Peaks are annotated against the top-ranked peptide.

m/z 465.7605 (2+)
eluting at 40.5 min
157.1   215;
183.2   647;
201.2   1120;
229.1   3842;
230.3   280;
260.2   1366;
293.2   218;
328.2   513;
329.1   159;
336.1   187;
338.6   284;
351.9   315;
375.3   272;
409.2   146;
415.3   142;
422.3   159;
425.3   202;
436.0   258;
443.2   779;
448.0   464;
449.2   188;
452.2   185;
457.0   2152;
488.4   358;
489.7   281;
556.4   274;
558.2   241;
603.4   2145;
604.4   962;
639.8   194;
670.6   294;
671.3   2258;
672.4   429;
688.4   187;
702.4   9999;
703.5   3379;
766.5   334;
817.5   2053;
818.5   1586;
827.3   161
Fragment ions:
* 201.2 = a2
* 229.1 = b2
* 260.2 = y2
* 328.2 = b3
* 351.9 = y6^2
* 375.3 = y3
* 425.3 = b4-18
* 443.2 = b4
* 457.0 = precursor-18^2
* 488.4 = y4
* 556.4 = b5
* 603.4 = y5
* 604.4 = y5 iso1
* 671.3 = b6
* 672.4 = b6 iso1
* 702.4 = y6
* 703.5 = y6 iso1
* 766.5 = b7-18
* 817.5 = y7
Candidates:
  IDVDIDIK (confidence 99%)
Mods: none; Formula: C41H71N9O15; Theoretical neutral mass: 929.5070 Da; Bond coverage: 6 of 7; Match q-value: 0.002; Protein: Uncharacterized protein (ACA1_376780, L8HHM4); Species: Acanthamoeba castellanii

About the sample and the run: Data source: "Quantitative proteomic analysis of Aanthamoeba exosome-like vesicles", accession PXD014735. Sample organism: Acanthamoeba castellanii. Experimental condition: strain: ATCC 30010; material: extracellular vesicles from culture supernatant; medium: PYG medium (proteose peptone yeast extract glucose); extract: exosome-like vesicle protein, trypsin digest, desalted. Cleaved with trypsin. Spectra were recorded on LTQ Orbitrap using CID fragmentation. MS2 resolution: low (0.5 m/z tolerance).